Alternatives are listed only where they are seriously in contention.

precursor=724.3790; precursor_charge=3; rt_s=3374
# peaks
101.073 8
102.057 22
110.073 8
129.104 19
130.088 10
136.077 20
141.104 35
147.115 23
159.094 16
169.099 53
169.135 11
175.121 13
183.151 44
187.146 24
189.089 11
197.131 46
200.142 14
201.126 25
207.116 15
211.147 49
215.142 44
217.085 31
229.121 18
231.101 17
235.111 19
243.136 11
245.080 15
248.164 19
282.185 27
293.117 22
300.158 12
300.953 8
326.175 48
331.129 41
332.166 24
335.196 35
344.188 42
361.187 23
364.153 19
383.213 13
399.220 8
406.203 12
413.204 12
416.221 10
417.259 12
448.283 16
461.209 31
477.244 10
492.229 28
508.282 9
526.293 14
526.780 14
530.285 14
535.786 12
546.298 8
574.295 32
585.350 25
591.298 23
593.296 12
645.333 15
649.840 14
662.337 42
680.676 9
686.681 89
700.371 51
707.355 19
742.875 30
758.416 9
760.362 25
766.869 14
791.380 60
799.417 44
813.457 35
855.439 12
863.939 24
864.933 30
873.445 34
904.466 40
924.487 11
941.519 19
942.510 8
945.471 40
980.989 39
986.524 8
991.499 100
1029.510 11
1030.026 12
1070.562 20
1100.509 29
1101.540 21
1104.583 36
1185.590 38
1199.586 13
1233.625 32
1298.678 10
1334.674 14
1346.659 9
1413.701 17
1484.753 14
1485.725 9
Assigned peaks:
* 147.12 = y1 +K
* 248.16 = y2 +T
* 335.20 = y3 +S
* 448.28 = y4 +L
* 700.37 = y6 +DH
* 813.46 = y7 +I
* 941.52 = y8 +Q
* 1070.56 = y9 +E
* 535.79 = y9^2
* 1185.59 = y10 +D
* 593.30 = y10^2
* 1298.68 = y11 +I
* 649.84 = y11^2
* 1413.70 = y12 +D
* 707.36 = y12^2
* 1484.75 = y13 +A
* 742.88 = y13^2
* 799.42 = y14^2 +L
* 863.94 = y15^2 +E
* 945.47 = y16^2 +Y
* 980.99 = y17^2 +A
* 1029.51 = y18^2 +P
* 686.68 = y18^3
* 211.15 = b2 +LP
* 282.19 = b3 +A
* 574.30 = b5 +YE
* 758.42 = b7 +LA
* 873.45 = b8 +D
* 986.52 = b9 +I
* 129.10 = y1-H2O
* 130.09 = y1-NH3
* 924.49 = y8-NH3
* 526.78 = y9-H2O^2
* 855.44 = b8-H2O
* 183.15 = a2
* 546.30 = a5
* 300.16 = int LAD
* 332.17 = int PAY
* 364.15 = int AYE
* 406.20 = int YEL
* 461.21 = int PAYE
* 477.24 = int AYEL
* 645.33 = int PAYELA
* 101.07 = immonium Q
* 102.06 = immonium E
* 110.07 = immonium H
* 136.08 = immonium Y
Matches:
1. LPAYELADIDEQIDHLSTK (confidence 99%)
Formula: C96H151N23O34 | Calculated monoisotopic mass: 2170.0794 Da | Mass error: +16.5 ppm | Share of listed intensity explained: 46% | Cleavages seen: 17 of 18 | Observed mass: 2170.115 Da | Residues the ladder does not order: D14-H15
Likely interfering peptide: ITELSLEAVMGER/2 at m/z 724.39, with y1 175.12, b2 215.14, b3 344.19, y3 361.19, y4 492.23, y5 591.30, y6 662.34, y7 791.38, y8 904.47, y9 991.50, y10 1104.58, y11 1233.63, y12 1334.67

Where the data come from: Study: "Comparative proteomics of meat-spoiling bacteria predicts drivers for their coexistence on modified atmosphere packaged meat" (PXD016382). Proteins were cut into peptides with trypsin. Note that the data were acquired on Q Exactive HF-X with HCD fragmentation.